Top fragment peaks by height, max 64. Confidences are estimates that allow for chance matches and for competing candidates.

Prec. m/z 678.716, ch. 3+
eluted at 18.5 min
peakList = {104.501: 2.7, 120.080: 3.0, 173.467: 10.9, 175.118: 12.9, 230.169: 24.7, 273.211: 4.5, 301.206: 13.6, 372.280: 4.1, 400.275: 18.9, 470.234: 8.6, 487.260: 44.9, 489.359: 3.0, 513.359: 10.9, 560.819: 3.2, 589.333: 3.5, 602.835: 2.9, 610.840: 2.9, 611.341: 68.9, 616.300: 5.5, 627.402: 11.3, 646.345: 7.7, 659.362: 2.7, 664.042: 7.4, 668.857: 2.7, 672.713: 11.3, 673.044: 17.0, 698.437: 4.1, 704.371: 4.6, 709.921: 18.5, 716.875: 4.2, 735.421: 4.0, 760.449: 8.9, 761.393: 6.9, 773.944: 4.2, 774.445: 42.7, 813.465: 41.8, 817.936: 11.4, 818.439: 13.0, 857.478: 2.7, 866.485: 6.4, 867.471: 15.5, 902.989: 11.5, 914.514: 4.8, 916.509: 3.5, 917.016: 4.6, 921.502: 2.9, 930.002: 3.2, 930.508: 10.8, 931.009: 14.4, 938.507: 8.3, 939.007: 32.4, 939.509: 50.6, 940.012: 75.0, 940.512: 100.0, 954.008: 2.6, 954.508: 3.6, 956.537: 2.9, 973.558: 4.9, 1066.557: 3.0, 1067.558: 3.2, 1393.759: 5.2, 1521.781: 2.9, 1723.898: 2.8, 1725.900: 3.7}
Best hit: [TMT6plex]-AVINADTFK[TMT6plex]EPSQR (confidence 0.99)
Modified residues: a TMT 6/10/11-plex tag on the N-terminus and a TMT 6/10/11-plex tag on K9; Theoretical neutral mass: 2033.1311 Da; Share of listed intensity explained: 56%; Bond coverage: 12 of 13; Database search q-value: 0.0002; From protein: 60S ribosomal protein L27 (CTHT_0002720, G0RZE9); Location: 93-106; Organism: Chaetomium thermophilum
Fragment assignments:
120.080  immonium F
175.118  y1
230.169  cleaved tag
273.211  a1
301.206  b1
372.280  a2
400.275  b2
470.234  y4-NH3
487.260  y4
513.359  b3
560.819  y7++
611.341  y8++
616.300  y5
627.402  b4
668.857  y9++
672.713  parent-H2O+++
673.044  parent-NH3+++
698.437  b5
704.371  y10++
709.921  b9++
735.421  int(TFK[TMT6plex]E)
761.393  y11++
774.445  b10++
813.465  b6
817.936  y12++
818.439  y12++ isotope
857.478  b12-H2O++
866.485  b12++
867.471  y13++
914.514  b7
921.502  b13-H2O++
930.508  b13++
931.009  b13++ isotope
956.537  y6-NH3
973.558  y6
1521.781  y11

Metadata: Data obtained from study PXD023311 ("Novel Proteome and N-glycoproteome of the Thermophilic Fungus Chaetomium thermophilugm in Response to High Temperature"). Source species: Thermochaetoides thermophila. Recorded for this sample: strain: CGMCC 3.17990; material: mycelium; medium: CCM medium; time: 3 days growth; temperature: 30, 50 and 55 °C mixed in one TMT set; fraction: 10. Digested with trypsin. How were the spectra acquired? On Q Exactive Plus, using HCD.